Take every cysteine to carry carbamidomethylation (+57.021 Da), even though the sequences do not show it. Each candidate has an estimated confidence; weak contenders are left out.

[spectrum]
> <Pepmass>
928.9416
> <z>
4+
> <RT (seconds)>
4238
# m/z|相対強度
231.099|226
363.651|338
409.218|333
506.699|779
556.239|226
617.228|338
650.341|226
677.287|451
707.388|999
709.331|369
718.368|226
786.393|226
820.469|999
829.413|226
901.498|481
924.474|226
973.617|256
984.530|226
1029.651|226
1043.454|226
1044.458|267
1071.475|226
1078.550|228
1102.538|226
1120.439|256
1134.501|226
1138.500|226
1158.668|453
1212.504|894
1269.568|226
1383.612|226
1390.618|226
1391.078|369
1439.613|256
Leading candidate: (ac)-GDMRDHEEVLEIPDRDSEEELENIIGQIAYR
Confidence: very likely, 90%
Other possibilities: none
Monoisotopic mass: 3711.7322 Da | Share of listed intensity explained: 42% | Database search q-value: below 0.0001 | Protein's organism: Mus musculus | Precursor neutral mass: 3711.737 Da | Residues whose order the peaks leave open: G1-D5, H6-E8, V9-E11, I12-E20, L21-N23, G26-I28, A29-R31
What each peak is: 707.388 y6 | 820.469 y7 | 1212.504 b20^2+ | 506.699 b8^2+ | 677.287 b11^2+ | 617.228 b5 | 409.218 y3 | 1390.618 b23^2+

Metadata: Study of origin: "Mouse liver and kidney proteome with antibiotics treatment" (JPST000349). Source species: Mus musculus. Liver and kidney membrane fractions (crude and plasma membrane), digested and analysed on a TripleTOF 5600 in information-dependent acquisition mode. Experimental condition: material: liver. The enzyme used for digestion was trypsin. The spectra were recorded on TripleTOF 5600.